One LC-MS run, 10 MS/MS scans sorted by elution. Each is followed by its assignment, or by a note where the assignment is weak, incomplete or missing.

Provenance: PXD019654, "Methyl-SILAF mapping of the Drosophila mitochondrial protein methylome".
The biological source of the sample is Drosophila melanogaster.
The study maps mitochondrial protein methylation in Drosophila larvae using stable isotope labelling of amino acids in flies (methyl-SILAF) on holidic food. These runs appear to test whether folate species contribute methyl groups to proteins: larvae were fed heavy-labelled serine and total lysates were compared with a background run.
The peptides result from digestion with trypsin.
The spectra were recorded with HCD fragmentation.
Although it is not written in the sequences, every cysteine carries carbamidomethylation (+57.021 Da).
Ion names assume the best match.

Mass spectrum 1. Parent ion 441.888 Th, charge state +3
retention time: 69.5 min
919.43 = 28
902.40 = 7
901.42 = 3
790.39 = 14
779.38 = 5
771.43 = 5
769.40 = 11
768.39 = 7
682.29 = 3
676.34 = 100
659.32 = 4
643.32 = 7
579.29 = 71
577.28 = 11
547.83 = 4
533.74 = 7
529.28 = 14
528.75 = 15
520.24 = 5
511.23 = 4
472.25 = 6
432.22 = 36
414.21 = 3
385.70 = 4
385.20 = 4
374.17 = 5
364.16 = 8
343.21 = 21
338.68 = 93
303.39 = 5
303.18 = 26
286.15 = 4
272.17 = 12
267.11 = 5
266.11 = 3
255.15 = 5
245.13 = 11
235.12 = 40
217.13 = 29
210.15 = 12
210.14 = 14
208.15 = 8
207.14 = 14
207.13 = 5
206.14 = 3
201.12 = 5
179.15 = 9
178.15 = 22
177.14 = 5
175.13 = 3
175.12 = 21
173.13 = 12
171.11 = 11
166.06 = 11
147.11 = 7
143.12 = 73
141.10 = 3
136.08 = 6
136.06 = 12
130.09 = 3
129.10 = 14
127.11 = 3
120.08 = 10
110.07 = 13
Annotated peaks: 110.07 H immonium, 120.08 F immonium, 143.12 a(2), 171.11 b(2), 175.12 y(1), 255.15 y(2)-NH3, 272.17 y(2), 343.21 y(3), 364.16 int. PHE, 472.25 y(4), 511.23 int. PHEF, 520.24 y(9)-NH3++, 528.75 y(9)++, 529.28 y(5), 577.28 y(10)++, 643.32 y(6), 682.29 int. PHEFNG, 790.39 y(7), 901.42 y(8)-H2O, 902.40 y(8)-NH3, 919.43 y(8)
Assignment: GIPHEFNGEAPR
ID confidence: very strong
Measured neutral mass: 1322.642 Da

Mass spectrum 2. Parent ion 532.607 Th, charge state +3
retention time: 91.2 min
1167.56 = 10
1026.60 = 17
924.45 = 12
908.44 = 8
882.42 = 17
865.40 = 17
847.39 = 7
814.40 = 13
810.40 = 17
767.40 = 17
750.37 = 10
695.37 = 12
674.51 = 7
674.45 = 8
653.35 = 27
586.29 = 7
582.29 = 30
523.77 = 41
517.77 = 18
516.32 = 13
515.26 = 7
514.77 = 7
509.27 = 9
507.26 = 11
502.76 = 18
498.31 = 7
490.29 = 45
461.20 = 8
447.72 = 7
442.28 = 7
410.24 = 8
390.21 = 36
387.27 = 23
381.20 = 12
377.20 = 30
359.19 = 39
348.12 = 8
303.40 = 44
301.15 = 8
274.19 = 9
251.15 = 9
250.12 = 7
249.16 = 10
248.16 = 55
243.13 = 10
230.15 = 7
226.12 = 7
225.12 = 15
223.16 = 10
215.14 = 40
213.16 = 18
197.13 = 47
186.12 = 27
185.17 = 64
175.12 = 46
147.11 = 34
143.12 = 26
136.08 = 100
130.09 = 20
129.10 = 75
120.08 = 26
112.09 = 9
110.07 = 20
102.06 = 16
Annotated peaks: 102.06 a(1), 129.10 y(1)-H2O, 130.09 y(1)-NH3, 136.08 Y immonium, 147.11 y(1), 186.12 int. GK, 215.14 a(2), 225.12 b(2)-H2O, 230.15 y(2)-H2O, 243.13 b(2), 248.16 y(2), 301.15 int. GKD, 359.19 y(3)-H2O, 377.20 y(3), 410.24 b(4)-H2O, 490.29 y(4), 582.29 b(6)-H2O, 653.35 y(5), 695.37 b(7)-H2O, 750.37 y(6)-NH3, 767.40 y(6), 810.40 b(8)-H2O, 865.40 y(7)-NH3, 882.42 y(7), 924.45 b(9)-H2O, 1167.56 y(10)
Assignment: ELGKDGLDNYLETK selected as M+1
ID confidence: very strong
Measured neutral mass: 1594.799 Da (M+1 peak)

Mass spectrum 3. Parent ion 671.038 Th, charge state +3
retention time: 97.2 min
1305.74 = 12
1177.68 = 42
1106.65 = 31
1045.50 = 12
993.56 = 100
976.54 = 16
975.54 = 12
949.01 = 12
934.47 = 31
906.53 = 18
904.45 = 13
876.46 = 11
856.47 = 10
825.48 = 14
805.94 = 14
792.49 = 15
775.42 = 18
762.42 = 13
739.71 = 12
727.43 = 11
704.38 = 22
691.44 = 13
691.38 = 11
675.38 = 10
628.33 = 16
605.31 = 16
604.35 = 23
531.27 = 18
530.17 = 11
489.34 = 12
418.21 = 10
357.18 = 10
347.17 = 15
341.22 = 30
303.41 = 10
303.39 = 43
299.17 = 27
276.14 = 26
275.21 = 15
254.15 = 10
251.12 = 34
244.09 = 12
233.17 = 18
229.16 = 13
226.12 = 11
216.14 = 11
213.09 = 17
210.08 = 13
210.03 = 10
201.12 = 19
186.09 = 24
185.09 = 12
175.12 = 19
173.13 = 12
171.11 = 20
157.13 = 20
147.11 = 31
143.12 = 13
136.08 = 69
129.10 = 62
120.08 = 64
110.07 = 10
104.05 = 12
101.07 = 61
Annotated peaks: 101.07 Q immonium, 120.08 F immonium, 129.10 y(1)-H2O, 143.12 a(2), 147.11 y(1), 171.11 b(2), 275.21 y(2), 299.17 b(3), 347.17 int. AFQ, 418.21 int. AFQA, 489.34 y(4), 691.44 y(6), 762.42 y(14)++, 792.49 y(7), 805.94 y(15)++, 856.47 y(16)++, 876.46 a(9), 904.45 b(9), 906.53 y(8), 949.01 y(18)++, 976.54 y(9)-NH3, 993.56 y(9), 1106.65 y(10), 1177.68 y(11), 1305.74 y(12)
Assignment: LGQTSAFQAISNTTTTIKK selected as M+1
ID confidence: very strong
Measured neutral mass: 2010.092 Da (M+1 peak)

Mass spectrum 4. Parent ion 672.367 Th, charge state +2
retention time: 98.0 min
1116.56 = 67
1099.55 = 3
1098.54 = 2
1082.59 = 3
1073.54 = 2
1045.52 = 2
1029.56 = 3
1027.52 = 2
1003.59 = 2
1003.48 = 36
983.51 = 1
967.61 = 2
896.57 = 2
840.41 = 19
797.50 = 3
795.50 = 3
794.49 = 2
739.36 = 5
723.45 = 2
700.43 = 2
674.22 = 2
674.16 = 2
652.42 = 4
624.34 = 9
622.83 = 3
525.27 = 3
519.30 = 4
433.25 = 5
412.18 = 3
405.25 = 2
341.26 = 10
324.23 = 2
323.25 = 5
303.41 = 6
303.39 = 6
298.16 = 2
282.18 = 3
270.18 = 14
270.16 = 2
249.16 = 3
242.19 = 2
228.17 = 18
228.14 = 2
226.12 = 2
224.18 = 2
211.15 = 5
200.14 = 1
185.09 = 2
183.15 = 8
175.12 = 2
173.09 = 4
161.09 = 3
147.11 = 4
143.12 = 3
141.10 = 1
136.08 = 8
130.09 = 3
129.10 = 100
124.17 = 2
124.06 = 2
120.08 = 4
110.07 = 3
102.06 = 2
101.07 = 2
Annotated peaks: -
Assignment: unidentified
Measured neutral mass: 1342.719 Da

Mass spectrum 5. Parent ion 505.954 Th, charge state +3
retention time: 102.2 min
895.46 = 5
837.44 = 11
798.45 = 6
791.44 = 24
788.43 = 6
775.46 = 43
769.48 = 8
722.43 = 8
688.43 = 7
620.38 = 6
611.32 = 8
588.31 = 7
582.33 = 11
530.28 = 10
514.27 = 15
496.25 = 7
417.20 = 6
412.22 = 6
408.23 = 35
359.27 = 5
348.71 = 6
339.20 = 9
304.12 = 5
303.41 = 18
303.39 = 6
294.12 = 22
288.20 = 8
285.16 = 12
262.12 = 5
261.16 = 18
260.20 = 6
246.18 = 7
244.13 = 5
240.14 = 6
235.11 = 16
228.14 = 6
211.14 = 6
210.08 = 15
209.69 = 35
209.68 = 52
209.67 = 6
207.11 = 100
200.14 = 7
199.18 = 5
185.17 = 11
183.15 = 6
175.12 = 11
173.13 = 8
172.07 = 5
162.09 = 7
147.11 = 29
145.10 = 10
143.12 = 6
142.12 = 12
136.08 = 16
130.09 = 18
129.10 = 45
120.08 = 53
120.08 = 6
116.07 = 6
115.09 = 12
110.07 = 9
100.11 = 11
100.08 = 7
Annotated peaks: 120.08 F immonium, 129.10 y(1)-H2O, 130.09 y(1)-NH3, 147.11 y(1), 244.13 y(2)-NH3, 261.16 y(2), 285.16 int. LGN, 408.23 y(3), 412.22 int. KADP, 496.25 b(5)-H2O, 514.27 b(5), 611.32 b(6), 620.38 y(5), 791.44 y(7), 895.46 b(9)
Assignment: AQKADPLGNLVFNK selected as M+1
ID confidence: very strong
Measured neutral mass: 1514.840 Da (M+1 peak)

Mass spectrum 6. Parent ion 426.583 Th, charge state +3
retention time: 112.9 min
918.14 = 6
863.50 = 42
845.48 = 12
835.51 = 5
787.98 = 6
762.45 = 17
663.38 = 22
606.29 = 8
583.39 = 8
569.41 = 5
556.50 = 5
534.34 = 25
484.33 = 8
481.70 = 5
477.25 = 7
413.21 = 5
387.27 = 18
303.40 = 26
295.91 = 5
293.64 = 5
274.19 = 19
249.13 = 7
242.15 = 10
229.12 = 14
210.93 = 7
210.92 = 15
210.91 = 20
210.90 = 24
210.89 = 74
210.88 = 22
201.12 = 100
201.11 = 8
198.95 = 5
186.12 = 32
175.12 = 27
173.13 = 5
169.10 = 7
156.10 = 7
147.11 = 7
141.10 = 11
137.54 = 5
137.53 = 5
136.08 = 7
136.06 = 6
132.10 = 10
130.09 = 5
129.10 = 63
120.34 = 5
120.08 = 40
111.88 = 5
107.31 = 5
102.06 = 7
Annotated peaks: 102.06 E immonium, 120.08 F immonium, 175.12 y(1), 186.12 int. GK, 201.12 a(2), 229.12 b(2), 274.19 y(2), 387.27 y(3), 534.34 y(4), 663.38 y(5), 762.45 y(6), 845.48 y(7)-H2O, 863.50 y(7)
Assignment: DIGKTVEFLVR selected as M+1
ID confidence: very strong
Measured neutral mass: 1276.727 Da (M+1 peak)

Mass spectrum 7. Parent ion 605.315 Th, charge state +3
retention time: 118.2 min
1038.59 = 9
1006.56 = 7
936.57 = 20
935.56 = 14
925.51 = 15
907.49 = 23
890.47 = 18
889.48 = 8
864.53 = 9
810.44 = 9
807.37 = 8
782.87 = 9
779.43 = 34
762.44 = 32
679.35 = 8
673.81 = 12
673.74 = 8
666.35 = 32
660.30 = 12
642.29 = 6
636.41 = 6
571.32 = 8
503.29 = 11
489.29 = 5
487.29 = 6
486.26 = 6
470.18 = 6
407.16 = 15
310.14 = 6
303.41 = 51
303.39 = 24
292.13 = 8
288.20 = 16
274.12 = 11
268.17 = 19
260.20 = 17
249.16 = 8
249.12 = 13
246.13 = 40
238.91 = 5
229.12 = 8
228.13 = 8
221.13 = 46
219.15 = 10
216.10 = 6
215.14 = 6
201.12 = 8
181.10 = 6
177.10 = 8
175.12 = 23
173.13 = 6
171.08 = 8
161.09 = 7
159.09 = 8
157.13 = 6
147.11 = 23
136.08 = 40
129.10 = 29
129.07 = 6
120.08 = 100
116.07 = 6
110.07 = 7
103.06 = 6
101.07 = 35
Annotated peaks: 101.07 Q immonium, 120.08 F immonium, 129.10 y(1)-H2O, 136.08 Y immonium, 147.11 y(1), 161.09 a(2), 171.08 b(2)-H2O, 260.20 y(2), 407.16 int. YQD, 486.26 y(4)-NH3, 503.29 y(4), 642.29 b(6)-H2O, 660.30 b(6), 666.35 y(5), 779.43 y(6), 807.37 b(7), 889.48 y(7)-H2O, 890.47 y(7)-NH3, 907.49 y(7), 1006.56 y(8)
Assignment: STQSQQFVQIYQDLK selected as M+1
ID confidence: very strong
Measured neutral mass: 1812.923 Da (M+1 peak)

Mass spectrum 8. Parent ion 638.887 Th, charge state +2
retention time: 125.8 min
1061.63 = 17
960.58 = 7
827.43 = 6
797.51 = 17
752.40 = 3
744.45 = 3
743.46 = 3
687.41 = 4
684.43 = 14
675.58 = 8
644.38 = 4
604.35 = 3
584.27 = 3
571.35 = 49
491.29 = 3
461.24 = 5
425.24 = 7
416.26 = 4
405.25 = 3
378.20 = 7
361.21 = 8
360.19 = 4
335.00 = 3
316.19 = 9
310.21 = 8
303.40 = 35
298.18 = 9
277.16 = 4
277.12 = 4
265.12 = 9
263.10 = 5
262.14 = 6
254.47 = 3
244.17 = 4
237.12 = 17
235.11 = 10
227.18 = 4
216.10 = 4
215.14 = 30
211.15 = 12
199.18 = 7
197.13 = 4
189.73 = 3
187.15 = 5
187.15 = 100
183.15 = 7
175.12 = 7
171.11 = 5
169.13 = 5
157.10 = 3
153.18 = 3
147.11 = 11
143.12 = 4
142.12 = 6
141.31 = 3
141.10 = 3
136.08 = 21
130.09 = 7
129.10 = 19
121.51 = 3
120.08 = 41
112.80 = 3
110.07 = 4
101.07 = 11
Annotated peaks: 129.10 y(1)-H2O, 130.09 y(1)-NH3, 136.08 Y immonium, 147.11 y(1), 183.15 int. LP-CO, 187.15 a(2), 197.13 b(2)-H2O, 199.18 int. LL-CO, 211.15 int. LP, 215.14 b(2), 227.18 int. LL, 237.12 int. TY-CO, 262.14 y(2), 265.12 int. TY, 277.16 int. YL, 298.18 b(3)-H2O, 310.21 int. PIV, 316.19 b(3), 360.19 int. ITY-H2O, 361.21 y(3), 378.20 int. ITY, 425.24 int. PIVD, 461.24 b(4)-H2O, 491.29 int. ITYL, 571.35 y(5), 684.43 y(6), 687.41 b(6)-H2O, 797.51 y(7), 960.58 y(8), 1061.63 y(9)
Assignment: TITYLLPIVDK selected as M+1
ID confidence: very strong
Measured neutral mass: 1275.759 Da (M+1 peak)

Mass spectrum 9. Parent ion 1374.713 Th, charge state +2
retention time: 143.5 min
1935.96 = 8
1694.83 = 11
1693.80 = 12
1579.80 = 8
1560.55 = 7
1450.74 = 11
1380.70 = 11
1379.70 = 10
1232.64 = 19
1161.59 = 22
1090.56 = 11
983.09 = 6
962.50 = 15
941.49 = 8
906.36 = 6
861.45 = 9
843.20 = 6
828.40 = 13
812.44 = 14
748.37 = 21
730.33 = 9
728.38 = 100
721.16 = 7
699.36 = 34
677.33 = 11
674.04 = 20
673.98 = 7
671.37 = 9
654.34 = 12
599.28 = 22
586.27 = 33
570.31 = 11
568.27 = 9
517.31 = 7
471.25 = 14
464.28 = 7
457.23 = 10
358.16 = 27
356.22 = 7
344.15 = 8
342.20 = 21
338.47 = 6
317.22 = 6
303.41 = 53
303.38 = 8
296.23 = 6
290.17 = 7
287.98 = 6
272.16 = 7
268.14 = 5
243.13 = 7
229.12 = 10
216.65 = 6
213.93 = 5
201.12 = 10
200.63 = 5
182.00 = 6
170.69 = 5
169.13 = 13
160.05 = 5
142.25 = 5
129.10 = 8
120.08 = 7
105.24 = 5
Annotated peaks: 120.08 F immonium, 129.10 y(1)-H2O, 243.13 b(2), 342.20 int. IDL, 344.15 int. DID, 356.22 int. LIE, 358.16 b(3), 457.23 int. DIDL, 471.25 b(4), 517.31 y(5), 568.27 b(5)-H2O, 586.27 b(5), 671.37 a(6), 677.33 y(6), 699.36 b(6), 748.37 y(7), 812.44 b(7), 861.45 y(8), 941.49 b(8), 962.50 y(9), 1090.56 y(10), 1161.59 y(11), 1232.64 y(12), 1379.70 y(13), 1380.70 y(13) iso1, 1450.74 y(14), 1579.80 y(15), 1935.96 y(18)
Assignment: LEDIDLIEINEAFAAQTLACADALK selected as M+1
ID confidence: strong
Measured neutral mass: 2747.411 Da (M+1 peak)

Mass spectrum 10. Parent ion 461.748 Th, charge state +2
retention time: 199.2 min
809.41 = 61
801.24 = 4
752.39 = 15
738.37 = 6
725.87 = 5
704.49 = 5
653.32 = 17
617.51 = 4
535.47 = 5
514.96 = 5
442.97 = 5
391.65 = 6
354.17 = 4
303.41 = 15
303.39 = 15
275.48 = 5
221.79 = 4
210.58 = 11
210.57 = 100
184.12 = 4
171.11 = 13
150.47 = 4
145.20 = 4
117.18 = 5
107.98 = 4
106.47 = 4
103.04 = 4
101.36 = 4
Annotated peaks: 171.11 b(2), 354.17 y(3), 653.32 y(6), 752.39 y(7), 809.41 y(8)
Assignment: IGVGLELEA and a sodium ion in place of a proton (+21.982 Da), position not fixed by the fragments
ID confidence: strong
Measured neutral mass: 921.481 Da